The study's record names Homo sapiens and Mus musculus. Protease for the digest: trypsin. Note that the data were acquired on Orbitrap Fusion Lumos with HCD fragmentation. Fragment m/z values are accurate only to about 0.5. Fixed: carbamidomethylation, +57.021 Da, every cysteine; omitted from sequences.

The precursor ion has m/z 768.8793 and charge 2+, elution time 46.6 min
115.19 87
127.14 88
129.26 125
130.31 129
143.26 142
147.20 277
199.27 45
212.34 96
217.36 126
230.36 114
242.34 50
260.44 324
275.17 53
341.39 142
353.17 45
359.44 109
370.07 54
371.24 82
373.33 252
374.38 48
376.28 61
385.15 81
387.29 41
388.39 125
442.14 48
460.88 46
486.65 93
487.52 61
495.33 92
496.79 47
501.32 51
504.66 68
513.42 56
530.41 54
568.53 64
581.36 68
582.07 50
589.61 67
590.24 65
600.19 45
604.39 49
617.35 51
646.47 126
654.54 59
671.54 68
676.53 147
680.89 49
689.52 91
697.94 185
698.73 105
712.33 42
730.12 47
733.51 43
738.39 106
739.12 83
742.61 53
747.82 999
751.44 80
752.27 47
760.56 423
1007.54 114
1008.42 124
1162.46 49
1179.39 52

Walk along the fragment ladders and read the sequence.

The precursor ion at m/z 768.8793 carries charge 2+, so its neutral mass is 1535.744 Da.

The y series goes from the C-terminus, and its starting value is water plus a proton (19.018):
y1 147.20: +128.18 = K/Q
y2 260.44: +113.24 = L/I
y3 373.33: +112.89 = L/I
y4 486.65: +113.32 = L/I
y5 646.47: +159.82 = C(+57.02)
y6 760.56: +114.09 = N
y8 1007.54: +246.98 = tentatively C(+57.02) + S, order unknown
From the end of the y ladder to the whole peptide (MH+): 529.21 = residues left unassigned

The b ladder begins at 1.007 (a proton) and is read from the N-terminus:
b2 143.26: +142.25 = perhaps A + A
b3 230.36: +87.10 = S
b4 359.44: +129.08 = E
b ion 530.41: +170.97 = tentatively G + N, order unknown
b ion 617.35: +86.94 = S

Given the precursor mass, the b ion at 617.35 and the y ion at 760.56 break bonds that are 159.85 apart: C(+57.02)

That gives [142.25 Da]SE[170.97 Da]SCNCLLL(K/Q); these steps do not settle the rest. I and L are not distinguished.

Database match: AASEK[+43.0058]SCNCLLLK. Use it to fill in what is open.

Gap 142.25 -> AA (142.074)
Gap 170.97 -> K[+43.0058] (171.101)
Calculated mass 1535.744 Da; observed 1535.744 Da.

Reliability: highly likely
What each peak is:
y1 147.20
y2 260.44
y3 373.33
y4 486.65
y5 646.47
y6 760.56
y7++ 460.88
y8 1007.54
y8++ 504.66
y9++ 590.24
y10++ 654.54
y11++ 697.94
y12++ 733.51
b2 143.26
b3 230.36
b4 359.44
b5 530.41
b6 617.35
y1-H2O 129.26
y1-NH3 130.31
y2-H2O 242.34
y6-H2O 742.61
b3-H2O 212.34
b4-H2O 341.39
b5-NH3 513.42
a2 115.19
y3 M+1 374.38